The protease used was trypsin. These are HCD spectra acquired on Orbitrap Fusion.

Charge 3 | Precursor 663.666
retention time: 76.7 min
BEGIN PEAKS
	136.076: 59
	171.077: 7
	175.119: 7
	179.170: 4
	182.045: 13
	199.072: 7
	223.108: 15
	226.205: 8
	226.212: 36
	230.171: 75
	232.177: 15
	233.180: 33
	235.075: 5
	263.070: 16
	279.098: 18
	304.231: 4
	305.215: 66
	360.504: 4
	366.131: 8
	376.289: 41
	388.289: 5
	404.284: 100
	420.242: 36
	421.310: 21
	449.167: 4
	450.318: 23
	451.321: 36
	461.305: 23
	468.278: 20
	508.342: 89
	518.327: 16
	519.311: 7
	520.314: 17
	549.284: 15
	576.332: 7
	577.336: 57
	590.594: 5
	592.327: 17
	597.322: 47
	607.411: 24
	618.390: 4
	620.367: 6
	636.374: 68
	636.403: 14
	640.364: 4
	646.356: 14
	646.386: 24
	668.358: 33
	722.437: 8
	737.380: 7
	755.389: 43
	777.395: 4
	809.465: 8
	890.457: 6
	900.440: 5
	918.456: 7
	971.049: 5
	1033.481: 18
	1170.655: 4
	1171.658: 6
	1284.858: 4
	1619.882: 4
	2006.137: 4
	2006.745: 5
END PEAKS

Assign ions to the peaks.
y1: 451.321
y2: 508.342
y3: 607.411
y4: 722.437
y5: 809.465
b1: 468.278
b2: 597.322
b3: 668.358
b4: 755.389
b5: 918.456
b6: 1033.481
b4-18: 737.380
b5-18: 900.440
a3: 640.364
a5: 890.457
int SYD: 366.131
int M(ox)SDV: 449.167
imm Y: 136.076
tag ion: 305.215

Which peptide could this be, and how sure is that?
(tmtpro)-YEASYDM(ox)SDVGK(tmtpro)
Est. probability: 0.99
Also possible: none in contention

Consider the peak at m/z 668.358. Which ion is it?
At m/z 668.358: b3, corresponding to the first 3 residues (YEA), charge 1+.